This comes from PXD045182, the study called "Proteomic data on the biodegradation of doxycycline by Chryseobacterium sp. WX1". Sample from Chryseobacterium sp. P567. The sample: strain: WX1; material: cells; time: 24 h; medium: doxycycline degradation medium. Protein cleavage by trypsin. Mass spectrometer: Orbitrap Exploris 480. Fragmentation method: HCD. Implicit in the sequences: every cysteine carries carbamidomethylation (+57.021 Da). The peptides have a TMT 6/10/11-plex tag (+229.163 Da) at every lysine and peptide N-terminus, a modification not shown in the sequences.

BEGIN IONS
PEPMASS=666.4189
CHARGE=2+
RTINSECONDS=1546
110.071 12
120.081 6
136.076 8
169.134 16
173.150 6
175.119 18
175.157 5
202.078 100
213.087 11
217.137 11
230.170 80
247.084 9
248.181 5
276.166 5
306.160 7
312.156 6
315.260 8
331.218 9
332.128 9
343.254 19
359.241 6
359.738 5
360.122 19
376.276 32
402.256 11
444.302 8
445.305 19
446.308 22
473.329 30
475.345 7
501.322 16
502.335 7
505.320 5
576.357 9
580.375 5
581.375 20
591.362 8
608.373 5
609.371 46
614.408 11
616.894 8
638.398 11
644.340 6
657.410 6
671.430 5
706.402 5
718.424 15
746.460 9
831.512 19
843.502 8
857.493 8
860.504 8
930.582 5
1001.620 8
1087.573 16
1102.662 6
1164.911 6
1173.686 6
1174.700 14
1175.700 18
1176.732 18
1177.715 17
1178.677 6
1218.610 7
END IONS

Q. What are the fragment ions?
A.
376.276,y1
475.345,y2
718.424,y5
831.512,y6
930.582,y7
1001.620,y8
331.218,b1
402.256,b2
501.322,b3
614.408,b4
671.430,b5
857.493,b7
473.329,a3
657.410,precursor-H2O++
230.170,cleaved tag

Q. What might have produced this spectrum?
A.
* TAVLGGEVK: 0.99

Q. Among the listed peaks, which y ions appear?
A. y1, y2, y5, y6, y7 and y8.

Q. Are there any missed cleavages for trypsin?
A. None.

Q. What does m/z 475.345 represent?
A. The peak at m/z 475.345 is y2: the last 2 residues (VK), charge 1+.